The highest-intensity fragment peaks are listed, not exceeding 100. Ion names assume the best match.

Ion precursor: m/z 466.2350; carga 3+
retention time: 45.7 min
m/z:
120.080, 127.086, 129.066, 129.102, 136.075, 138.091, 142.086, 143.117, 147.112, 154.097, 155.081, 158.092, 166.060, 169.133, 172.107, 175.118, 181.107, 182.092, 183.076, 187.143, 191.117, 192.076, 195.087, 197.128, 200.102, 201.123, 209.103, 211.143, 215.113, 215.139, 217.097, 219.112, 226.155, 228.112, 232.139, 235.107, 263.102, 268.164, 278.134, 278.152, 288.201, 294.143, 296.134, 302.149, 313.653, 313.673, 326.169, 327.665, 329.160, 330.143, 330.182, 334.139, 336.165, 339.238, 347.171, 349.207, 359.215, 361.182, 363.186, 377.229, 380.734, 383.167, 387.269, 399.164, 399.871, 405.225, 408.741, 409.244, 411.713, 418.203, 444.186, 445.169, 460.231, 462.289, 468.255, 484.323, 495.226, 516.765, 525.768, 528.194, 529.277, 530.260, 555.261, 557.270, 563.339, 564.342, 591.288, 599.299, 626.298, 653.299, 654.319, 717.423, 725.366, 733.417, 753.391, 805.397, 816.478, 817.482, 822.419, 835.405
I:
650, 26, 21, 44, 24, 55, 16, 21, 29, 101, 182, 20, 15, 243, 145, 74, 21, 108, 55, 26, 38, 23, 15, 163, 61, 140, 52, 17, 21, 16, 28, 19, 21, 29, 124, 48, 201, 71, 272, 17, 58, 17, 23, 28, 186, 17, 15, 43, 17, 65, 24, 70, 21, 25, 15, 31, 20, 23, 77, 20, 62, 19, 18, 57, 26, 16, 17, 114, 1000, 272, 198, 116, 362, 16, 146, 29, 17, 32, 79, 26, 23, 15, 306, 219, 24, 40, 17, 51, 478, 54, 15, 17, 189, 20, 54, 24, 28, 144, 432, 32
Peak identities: y1 +R 175.118 | y2 +G 232.139 | y3 +E 361.182 | y4 +G 418.203 | y5 +H 555.261 | y5(2+) 278.134 | y6 +A 626.298 | y6(2+) 313.653 | y7 +V 725.366 | y7(2+) 363.186 | y8 +P 822.419 | y8(2+) 411.713 | y9(2+) +I 468.255 | y10(2+) +D 525.768 | y11(2+) +F 599.299 | y11(3+) 399.871 | b2 +QA 200.102 | b3 +F 347.171 | y1-17 158.092 | y2-17 215.113 | y8-17 805.397 | y10-18(2+) 516.765 | b2-18 182.092 | b2-17 183.076 | b3-18 329.160 | b3-17 330.143 | b4-18 444.186 | b4-17 445.169 | b5-18 557.270 | b6-18 654.319 | b7-18 753.391 | a2 172.107 | p-18(3+) 460.231 | internal PV-28 169.133 | internal AH-28 181.107 | internal AF-28 191.117 | internal HG 195.087 | internal PV 197.128 | internal AH 209.103 | internal IP 211.143 | internal AF 219.112 | internal FD-28 235.107 | internal FD 263.102 | internal PVA 268.164 | internal DIP 326.169 | internal AFD 334.139 | internal PVAH 405.225 | internal PVAHGE 591.288 | immonium F 120.080
Potential peptides:
#1 QAFDIPVAHGEGR [99%]
Formula: C61H93N19O19
Monoisotopic mass: 1395.6895 Da
Precursor mass error: -4.5 ppm
Intensity explained: 78%
Bonds covered: 11 of 12
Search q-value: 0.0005
Measured neutral mass: 1395.683 Da
Order taken from the database: Q1-A2

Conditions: The sample was sourced from Nitrososphaera viennensis EN76. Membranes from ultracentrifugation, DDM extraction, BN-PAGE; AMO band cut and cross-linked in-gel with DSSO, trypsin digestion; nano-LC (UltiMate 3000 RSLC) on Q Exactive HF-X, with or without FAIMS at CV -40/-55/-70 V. Recorded for this sample: strain: EN76; material: membrane protein complex (ammonia monooxygenase band); treatment: DSSO cross-linking; medium: freshwater medium with ammonium chloride and pyruvate, continuous culture; extract: DDM membrane extract, BN-PAGE band 7. Proteolysis was carried out with trypsin. Fragmentation type: HCD.